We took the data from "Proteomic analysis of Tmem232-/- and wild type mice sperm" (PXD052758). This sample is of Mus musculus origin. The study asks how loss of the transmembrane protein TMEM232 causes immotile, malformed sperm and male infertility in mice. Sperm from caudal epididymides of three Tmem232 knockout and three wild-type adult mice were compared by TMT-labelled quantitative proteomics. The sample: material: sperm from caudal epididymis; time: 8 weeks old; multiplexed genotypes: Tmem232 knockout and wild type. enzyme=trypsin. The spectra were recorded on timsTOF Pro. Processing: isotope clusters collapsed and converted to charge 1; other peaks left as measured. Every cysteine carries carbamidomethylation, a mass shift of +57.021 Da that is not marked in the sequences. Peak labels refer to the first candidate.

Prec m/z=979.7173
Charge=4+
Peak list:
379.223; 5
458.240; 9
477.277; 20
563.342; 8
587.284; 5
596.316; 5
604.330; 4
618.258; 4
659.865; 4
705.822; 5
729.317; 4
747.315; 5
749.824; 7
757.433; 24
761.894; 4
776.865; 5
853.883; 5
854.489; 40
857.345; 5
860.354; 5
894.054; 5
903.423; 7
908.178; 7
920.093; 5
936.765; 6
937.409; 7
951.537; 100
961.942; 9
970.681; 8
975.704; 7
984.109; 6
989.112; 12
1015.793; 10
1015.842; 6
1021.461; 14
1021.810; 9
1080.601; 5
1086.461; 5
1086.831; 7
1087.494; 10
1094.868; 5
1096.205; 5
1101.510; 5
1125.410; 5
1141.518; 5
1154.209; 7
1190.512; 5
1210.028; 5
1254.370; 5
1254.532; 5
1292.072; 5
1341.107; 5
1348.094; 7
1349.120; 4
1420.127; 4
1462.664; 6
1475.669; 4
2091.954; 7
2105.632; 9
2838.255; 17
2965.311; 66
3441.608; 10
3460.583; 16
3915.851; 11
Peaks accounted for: 379.223 (y7²⁺), 458.240 (b4), 604.330 (y11²⁺), 747.315 (b6), 757.433 (y7), 854.489 (y8), 951.537 (y9), 989.112 (b25³⁺), 1021.461 (b26³⁺), 2965.311 (b25), 3441.608 (y30-NH3), 3915.851 (prec)
Leading candidate: GTIWCEQPAPSSSHQHQHQQQQQQQPPPPPPPPR
Match probability: 0.60